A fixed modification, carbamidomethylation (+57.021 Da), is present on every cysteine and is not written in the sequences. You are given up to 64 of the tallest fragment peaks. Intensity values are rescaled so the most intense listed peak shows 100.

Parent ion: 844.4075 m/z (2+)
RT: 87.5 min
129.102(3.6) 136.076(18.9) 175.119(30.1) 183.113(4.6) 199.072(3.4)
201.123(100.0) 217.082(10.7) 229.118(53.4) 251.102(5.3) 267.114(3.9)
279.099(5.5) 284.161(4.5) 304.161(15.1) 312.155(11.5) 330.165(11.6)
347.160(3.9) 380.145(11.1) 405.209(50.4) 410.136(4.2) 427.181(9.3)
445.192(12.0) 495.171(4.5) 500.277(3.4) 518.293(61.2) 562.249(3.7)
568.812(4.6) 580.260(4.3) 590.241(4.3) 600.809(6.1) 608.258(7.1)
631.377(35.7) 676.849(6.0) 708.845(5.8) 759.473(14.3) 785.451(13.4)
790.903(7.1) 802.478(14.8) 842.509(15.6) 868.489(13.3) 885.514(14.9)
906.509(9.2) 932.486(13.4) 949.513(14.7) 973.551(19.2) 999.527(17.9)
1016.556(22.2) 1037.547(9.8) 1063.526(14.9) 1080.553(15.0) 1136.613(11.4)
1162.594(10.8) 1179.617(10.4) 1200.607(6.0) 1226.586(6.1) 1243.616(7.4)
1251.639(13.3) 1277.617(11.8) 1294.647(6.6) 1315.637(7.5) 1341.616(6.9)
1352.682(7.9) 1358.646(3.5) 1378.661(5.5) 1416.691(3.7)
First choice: DLTDYMM[Oxidation]K[Carbamyl]ILTER
Confidence: 0.90
Chemical formula: C71H118N18O25S2; Calculated monoisotopic mass: 1686.7957 Da; Precursor mass error: +2.8 ppm; Bond coverage: 11 of 12; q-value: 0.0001; Neutral mass: 1686.800 Da; Residues whose order the peaks leave open: D1-L2
What each peak is:
immonium Y: 136.076
y1+: 175.119
internal TD-H2O: 199.072
a2+: 201.123
internal TD: 217.082
b2+: 229.118
internal DY-CO: 251.102
internal DY: 279.099
y2+: 304.161
b3-H2O+: 312.155
b3+: 330.165
internal TDY: 380.145
y3+: 405.209
internal DYM: 410.136
b4-H2O+: 427.181
b4+: 445.192
y4-H2O+: 500.277
y4+: 518.293
a5+: 580.260
b5-H2O+: 590.241
b5+: 608.258
y5+: 631.377
y6-NH3+: 785.451
y6+: 802.478
y7-CH4SO+: 885.514
y7-NH3+: 932.486
y7+: 949.513
y8-CH4SO+: 1016.556
y8-NH3+: 1063.526
y8+: 1080.553
y9-CH4SO+: 1179.617
y9-NH3+: 1226.586
y9+: 1243.616
y10-CH4SO+: 1294.647
y10-NH3+: 1341.616
y10+: 1358.646

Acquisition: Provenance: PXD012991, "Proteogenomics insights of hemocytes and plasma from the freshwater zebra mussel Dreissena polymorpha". The sample originates from Dreissena polymorpha. Digestion was done with trypsin. The instrument in this experiment was Q Exactive.